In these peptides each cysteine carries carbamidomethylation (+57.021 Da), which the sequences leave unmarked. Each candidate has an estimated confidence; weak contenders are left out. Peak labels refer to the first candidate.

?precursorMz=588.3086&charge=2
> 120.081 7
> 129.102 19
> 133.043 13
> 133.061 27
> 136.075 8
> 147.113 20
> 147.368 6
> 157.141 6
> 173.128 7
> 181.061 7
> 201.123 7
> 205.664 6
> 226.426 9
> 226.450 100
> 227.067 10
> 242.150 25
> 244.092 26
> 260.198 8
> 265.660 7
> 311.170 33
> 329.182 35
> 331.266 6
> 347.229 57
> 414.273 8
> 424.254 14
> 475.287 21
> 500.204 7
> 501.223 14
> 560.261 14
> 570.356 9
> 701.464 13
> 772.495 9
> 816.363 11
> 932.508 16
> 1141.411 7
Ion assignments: 147.113 y1 +K; 260.198 y2 +I; 347.229 y3 +S; 475.287 y4 +Q; 701.464 y6 +LI; 772.495 y7 +A; 932.508 y8 +C; 244.092 b2 +DQ; 129.102 y1-H2O; 570.356 y5-H2O; 227.067 b2-NH3; 311.170 internal-IQS-H2O; 329.182 internal-IQS; 133.043 imm(C(cam))
Matches: {"DQCALIQSIK": "99%"}
Modified residues: only the fixed ones; Monoisotopic mass: 1174.6016 Da; Mass error: +0.9 ppm; Explained intensity: 48%; Cleavages seen: 7 of 9; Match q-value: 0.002; Protein match: Collagen alpha-3(VI) chain (COL6A3, P12111); Protein's organism: Homo sapiens; Specificity: one end was not made by the enzyme; Order taken from the database: D1-Q2

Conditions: The sample was obtained from Homo sapiens. Sample conditions: material: decellularized placental extracellular matrix. Digested with trypsin. Acquired on Orbitrap Exploris 480.